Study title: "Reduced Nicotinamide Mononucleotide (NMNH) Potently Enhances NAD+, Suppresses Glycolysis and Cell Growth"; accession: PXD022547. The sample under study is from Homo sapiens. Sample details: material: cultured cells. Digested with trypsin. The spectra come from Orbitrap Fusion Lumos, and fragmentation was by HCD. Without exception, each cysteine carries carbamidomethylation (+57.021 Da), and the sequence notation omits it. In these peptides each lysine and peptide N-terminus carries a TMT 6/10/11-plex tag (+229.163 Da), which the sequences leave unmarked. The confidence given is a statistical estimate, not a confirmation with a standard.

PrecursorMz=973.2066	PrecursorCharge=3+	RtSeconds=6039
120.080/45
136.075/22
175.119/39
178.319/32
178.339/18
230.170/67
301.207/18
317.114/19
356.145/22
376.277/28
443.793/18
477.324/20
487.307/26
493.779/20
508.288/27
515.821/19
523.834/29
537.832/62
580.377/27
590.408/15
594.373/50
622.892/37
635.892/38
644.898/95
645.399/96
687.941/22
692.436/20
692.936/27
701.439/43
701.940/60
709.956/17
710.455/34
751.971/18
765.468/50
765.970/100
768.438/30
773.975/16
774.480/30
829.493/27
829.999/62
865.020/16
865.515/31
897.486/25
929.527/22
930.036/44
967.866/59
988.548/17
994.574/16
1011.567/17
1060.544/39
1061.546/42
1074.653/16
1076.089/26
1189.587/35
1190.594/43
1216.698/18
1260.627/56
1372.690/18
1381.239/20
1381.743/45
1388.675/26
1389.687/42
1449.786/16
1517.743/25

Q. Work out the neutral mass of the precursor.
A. 2916.598 Da, where the mass equals 3 times (m/z − 1.00728).

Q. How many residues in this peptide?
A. Number of residues: 21.

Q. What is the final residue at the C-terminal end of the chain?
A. R = arginine.

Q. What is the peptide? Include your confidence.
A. AVKESTITLQQAEYEFLSFVR, 0.99

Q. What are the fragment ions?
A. b8++ iso1 at 645.399; b8++ at 644.898; intact tag at 230.170; b6++ at 537.832; b9++ iso1 at 701.940; y10 at 1260.627; b7++ at 594.373; b10++ at 765.468; F immonium at 120.080; b13++ iso1 at 930.036; y9 iso1 at 1190.594; b9++ at 701.439; y11 iso1 at 1389.687; y8 iso1 at 1061.546; y8 at 1060.544; y1 at 175.119; b8-H2O++ at 635.892; y9 at 1189.587; b12++ iso1 at 865.515; y6 at 768.438; b11++ at 829.493; b9-H2O++ iso1 at 692.936; y4 at 508.288; y11 at 1388.675; b5++ at 487.307; y7 at 897.486; Y immonium at 136.075; b13++ at 929.527; b9-H2O++ at 692.436; b4++ at 443.793; b1 at 301.207; b6 at 1074.653; b12++ at 865.020

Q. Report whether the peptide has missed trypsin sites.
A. No cut occurred after K3, so the count is 1.

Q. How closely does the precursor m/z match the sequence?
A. Computed m/z 973.2074, giving -0.8 ppm error.

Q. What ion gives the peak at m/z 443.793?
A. The peak at m/z 443.793 comes from b4++, that is, the first 4 residues (AVKE), charge 2+.